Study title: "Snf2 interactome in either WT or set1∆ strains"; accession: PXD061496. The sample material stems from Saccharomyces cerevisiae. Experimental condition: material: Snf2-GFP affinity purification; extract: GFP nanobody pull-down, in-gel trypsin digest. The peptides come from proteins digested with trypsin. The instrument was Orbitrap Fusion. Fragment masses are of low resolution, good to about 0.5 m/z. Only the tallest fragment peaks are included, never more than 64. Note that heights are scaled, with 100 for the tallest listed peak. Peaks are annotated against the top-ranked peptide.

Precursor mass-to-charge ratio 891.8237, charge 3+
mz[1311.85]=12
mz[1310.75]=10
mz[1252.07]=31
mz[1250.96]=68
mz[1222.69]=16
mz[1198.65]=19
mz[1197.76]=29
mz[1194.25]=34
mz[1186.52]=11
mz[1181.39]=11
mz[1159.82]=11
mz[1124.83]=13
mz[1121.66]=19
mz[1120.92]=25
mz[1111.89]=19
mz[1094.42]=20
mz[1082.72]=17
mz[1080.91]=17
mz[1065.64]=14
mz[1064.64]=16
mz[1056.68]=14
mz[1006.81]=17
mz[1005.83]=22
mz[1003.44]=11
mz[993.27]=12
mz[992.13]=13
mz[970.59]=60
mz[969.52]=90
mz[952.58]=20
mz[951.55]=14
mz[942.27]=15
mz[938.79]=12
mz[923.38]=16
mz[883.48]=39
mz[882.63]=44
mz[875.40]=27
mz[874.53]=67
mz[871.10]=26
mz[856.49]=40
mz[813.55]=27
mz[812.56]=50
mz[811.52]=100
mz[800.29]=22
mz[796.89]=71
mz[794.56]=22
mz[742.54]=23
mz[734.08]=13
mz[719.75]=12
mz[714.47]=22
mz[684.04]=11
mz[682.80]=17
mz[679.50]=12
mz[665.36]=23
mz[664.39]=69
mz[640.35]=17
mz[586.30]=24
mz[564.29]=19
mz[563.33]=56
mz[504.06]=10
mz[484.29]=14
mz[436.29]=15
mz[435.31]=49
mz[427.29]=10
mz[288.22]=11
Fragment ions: 288.22 = y2, 435.31 = y3, 436.29 = y3 M+1, 484.29 = b4, 563.33 = y4, 564.29 = y4 M+1, 664.39 = y5, 665.36 = y5 M+1, 794.56 = a7 or y6-NH3, 796.89 = b14 2+, 811.52 = y6, 812.56 = y6 M+1, 882.63 = y7, 951.55 = y8-H2O, 952.58 = y8-NH3, 969.52 = y8, 970.59 = y8 M+1, 1005.83 = b18 2+, 1064.64 = b9, 1082.72 = y9, 1121.66 = b10, 1197.76 = y10, 1198.65 = y10 M+1, 1310.75 = y11
Possible identities:
#1 AE[Carbamidomethyl]LIKPIQNGEIIDISAFTQFLR - very low
#2 [Carbamidomethyl]-AELIKPIQNGEIIDISAFTQFLR - very low
#3 AELIKPIQNGE[Carbamidomethyl]IIDISAFTQFLR - very low
#4 AELIK[Carbamidomethyl]PIQNGEIIDISAFTQFLR - very low
The site of the modification is ambiguous.
Precursor neutral mass: 2672.449 Da